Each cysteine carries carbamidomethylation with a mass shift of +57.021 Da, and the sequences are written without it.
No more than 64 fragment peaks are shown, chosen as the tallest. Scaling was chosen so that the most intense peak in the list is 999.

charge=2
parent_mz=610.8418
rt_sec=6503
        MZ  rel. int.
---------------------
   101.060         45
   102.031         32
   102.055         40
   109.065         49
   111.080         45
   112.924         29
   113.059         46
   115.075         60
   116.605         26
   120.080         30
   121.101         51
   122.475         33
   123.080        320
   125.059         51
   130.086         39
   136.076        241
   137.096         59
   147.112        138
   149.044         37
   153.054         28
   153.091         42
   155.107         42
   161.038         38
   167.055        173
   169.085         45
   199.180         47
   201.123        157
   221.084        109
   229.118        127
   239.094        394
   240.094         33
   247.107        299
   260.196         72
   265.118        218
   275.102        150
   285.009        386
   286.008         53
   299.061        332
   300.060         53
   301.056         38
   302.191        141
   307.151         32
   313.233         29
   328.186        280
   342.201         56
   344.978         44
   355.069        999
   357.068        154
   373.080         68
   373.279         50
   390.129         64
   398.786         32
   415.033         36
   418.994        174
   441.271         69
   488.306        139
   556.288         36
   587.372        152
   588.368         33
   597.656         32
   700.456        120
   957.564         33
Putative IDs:
1) EYDLLVDLIK, 0.99
Modified residues: none
Intensity explained: 26%
Backbone bonds with an ion: 6 of 9
Protein match: NAD-dependent epimerase/dehydratase domain-containing protein (PTTT1_LOCUS6303, A0A8J9S0J9)
Protein positions: 24-33
Observed mass: 1219.669 Da
Annotated peaks: 147.112 = y1; 260.196 = y2; 373.279 = y3; 488.306 = y4; 587.372 = y5; 700.456 = y6; 130.086 = y1-NH3; 275.102 = b2-H2O; 390.129 = b3-H2O; 102.055 = a1; 265.118 = a2; 328.186 = internal-LVD; 342.201 = internal-DLL; 441.271 = internal-DLLV; 136.076 = immonium Y

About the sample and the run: Sampled organism(s): Phaeodactylum tricornutum. The sample: strain: Pt1 CCMP2561; material: cells; time: 7 days. enzyme=trypsin. MS instrument: Q Exactive HF | fragmentation: HCD.